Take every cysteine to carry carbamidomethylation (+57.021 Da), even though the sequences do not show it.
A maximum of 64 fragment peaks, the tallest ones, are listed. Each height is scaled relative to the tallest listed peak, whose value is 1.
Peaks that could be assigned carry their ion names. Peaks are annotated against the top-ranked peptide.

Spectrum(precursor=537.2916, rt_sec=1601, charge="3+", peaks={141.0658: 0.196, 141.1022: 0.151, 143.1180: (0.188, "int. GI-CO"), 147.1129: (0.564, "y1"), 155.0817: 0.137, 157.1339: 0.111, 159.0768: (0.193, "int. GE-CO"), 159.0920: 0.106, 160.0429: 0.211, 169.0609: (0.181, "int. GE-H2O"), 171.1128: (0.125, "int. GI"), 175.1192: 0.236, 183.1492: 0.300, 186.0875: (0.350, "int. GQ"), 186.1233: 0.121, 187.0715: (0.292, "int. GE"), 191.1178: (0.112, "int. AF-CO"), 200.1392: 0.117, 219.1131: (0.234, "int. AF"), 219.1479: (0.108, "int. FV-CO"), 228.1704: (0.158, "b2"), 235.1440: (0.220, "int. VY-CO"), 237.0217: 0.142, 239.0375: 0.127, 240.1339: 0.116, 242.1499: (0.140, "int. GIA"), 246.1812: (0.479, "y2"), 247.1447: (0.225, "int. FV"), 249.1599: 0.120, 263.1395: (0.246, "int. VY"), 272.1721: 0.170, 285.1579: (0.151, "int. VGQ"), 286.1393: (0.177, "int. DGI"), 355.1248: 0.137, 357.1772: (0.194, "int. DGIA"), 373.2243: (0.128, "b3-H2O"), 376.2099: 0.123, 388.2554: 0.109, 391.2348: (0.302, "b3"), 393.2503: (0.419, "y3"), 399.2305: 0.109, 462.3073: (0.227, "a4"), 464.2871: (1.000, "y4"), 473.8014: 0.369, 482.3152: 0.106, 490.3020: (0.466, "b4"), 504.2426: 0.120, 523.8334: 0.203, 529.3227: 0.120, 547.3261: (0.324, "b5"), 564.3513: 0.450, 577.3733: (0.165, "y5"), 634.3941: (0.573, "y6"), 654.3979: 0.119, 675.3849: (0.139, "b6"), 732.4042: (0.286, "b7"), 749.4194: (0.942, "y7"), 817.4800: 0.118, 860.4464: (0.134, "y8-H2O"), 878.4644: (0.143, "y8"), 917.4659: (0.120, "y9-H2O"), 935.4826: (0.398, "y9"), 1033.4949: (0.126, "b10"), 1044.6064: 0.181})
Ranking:
1. KVYVGQGEDGIAFVK | 99%
Error: +1.1 ppm
Explained intensity: 69%
Backbone bonds with an ion: 13 of 14
Measured neutral mass: 1608.853 Da
Residues the ladder does not order: K1-V2

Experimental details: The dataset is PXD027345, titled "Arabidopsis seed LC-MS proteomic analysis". The sample comes from Arabidopsis thaliana. Sample conditions: strain: Columbia-0; material: germinating seeds; genotype: wild type; extract: total protein, chloroform/methanol precipitation, tryptic digest. The proteins had been digested by trypsin. Tandem mass spectra were obtained on Q Exactive HF by means of HCD fragmentation.